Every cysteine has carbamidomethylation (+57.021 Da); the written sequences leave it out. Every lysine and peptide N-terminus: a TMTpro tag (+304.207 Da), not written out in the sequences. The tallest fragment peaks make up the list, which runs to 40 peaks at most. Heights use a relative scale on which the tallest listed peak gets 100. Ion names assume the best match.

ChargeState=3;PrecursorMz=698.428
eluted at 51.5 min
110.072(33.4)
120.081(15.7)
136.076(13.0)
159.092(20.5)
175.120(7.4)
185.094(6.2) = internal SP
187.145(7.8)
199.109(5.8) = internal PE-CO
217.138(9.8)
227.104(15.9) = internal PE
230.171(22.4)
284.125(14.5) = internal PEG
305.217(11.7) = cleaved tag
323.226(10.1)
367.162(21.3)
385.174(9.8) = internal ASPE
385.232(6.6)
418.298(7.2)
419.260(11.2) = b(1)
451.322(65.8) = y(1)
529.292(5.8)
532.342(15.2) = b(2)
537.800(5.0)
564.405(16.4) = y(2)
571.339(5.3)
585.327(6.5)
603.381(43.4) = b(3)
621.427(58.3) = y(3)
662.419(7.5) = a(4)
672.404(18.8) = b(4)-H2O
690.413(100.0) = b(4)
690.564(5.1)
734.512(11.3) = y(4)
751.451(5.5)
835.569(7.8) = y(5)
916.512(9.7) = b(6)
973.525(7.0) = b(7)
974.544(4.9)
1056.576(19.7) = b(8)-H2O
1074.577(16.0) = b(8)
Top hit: NLASPEGTLATLGLK
Confidence: 0.90
Modified residues: only the fixed ones | Chemical formula: C81[13C]14H163N19[15N]4O28 | Share of listed intensity explained: 69% | Observed mass: 2092.262 Da | Order not fixed by the main ion series: P5-E6, L9-A10

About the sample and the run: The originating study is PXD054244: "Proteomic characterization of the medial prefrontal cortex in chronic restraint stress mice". The specimen is from Mus musculus. Experimental condition: material: medial prefrontal cortex. The enzyme used for digestion was trypsin. The experiment used Orbitrap Fusion Lumos as its mass spectrometer.